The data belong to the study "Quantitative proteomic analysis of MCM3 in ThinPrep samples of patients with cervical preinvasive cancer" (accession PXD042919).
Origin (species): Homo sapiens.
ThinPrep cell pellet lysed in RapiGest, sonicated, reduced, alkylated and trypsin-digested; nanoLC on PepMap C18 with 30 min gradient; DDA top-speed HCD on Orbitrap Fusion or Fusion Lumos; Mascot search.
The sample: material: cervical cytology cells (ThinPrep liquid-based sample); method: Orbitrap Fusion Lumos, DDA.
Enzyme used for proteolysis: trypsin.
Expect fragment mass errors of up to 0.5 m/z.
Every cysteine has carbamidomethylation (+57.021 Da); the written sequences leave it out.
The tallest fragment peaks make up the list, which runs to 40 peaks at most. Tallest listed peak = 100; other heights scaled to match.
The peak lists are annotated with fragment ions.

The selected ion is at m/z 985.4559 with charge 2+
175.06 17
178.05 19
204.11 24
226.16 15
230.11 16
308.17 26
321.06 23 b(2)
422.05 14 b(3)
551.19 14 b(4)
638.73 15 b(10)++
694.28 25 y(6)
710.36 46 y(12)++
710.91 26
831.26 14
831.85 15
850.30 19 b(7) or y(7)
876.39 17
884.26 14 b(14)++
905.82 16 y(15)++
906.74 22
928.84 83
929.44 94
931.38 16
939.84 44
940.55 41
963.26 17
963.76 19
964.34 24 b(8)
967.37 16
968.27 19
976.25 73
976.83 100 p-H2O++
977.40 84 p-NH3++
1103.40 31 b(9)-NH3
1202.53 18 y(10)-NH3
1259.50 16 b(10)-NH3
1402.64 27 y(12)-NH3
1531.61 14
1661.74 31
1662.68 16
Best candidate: CCTESLVNRRPCFSAL
Conf.: very strong
Modified residues: only the fixed ones
Formula: C80H132N26O26S3
Monoisotopic mass: 1968.8968 Da
Error: +0.2 ppm
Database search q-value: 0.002
Neutral mass: 1968.897 Da